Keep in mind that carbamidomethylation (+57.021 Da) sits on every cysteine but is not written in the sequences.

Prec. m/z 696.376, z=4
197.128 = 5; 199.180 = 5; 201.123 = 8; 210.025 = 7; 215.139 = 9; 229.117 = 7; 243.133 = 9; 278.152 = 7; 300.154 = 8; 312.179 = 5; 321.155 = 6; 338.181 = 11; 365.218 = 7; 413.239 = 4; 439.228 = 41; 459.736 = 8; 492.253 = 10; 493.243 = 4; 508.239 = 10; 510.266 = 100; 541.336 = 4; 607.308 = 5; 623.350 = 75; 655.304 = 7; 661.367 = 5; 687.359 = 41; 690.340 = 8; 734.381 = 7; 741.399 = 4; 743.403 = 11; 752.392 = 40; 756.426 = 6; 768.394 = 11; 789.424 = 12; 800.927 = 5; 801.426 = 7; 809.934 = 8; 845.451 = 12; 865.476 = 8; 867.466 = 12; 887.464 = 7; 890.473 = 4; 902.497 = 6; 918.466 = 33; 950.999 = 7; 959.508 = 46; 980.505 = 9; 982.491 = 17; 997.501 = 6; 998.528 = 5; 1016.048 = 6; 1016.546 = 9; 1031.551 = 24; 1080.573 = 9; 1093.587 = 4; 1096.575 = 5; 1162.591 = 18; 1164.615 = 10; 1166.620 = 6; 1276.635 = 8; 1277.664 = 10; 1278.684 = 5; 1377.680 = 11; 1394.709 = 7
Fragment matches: 338.181 -> y2 +YR, 439.228 -> y3 +T, 510.266 -> y4 +A, 623.350 -> y5 +I, 312.179 -> y5^2, 752.392 -> y6 +E, 865.476 -> y7 +L, 980.505 -> y8 +D, 1093.587 -> y9 +L, 1164.615 -> y10 +A, 890.473 -> y22^3, 661.367 -> b5, 789.424 -> b6 +Q, 918.466 -> b7 +E, 459.736 -> b7^2, 1031.551 -> b8 +L, 1162.591 -> b9 +M, 1276.635 -> b10 +N, 1377.680 -> b11 +T, 809.934 -> b13^2 +KL, 845.451 -> b14^2 +A, 959.508 -> b16^2 +LD, 1016.048 -> b17^2 +L, 1080.573 -> b18^2 +E, 321.155 -> y2-NH3, 492.253 -> y4-H2O, 493.243 -> y4-NH3, 734.381 -> y6-H2O, 867.466 -> y15-H2O^2, 800.927 -> b13-H2O^2, 801.426 -> b13-NH3^2, 950.999 -> b16-NH3^2, 199.180 -> a2, 201.123 -> int LD-CO, 215.139 -> int EL-CO, 229.117 -> int LD, 243.133 -> int EL, 300.154 -> int ALD, 413.239 -> int LALD, 1016.546 -> b17^2 iso1
Assignment: LLRDYQELMNTKLALDLEIATYR
Match confidence: 99%
Modified residues: none
Explained intensity: 75%
Protein match: Keratin, type II cytoskeletal 1 (KRT1, P04264)
Location: 461-483
Protein's organism: Homo sapiens
Precursor neutral mass: 2781.475 Da
Order taken from the database: L2-Y5, K12-L13, Y22-R23

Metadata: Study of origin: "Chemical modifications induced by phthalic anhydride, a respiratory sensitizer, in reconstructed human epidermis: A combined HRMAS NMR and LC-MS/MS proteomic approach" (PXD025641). This sample is of Homo sapiens origin. Sample details: material: reconstructed human epidermis. The digesting enzyme was trypsin. Spectra were acquired on Q Exactive HF.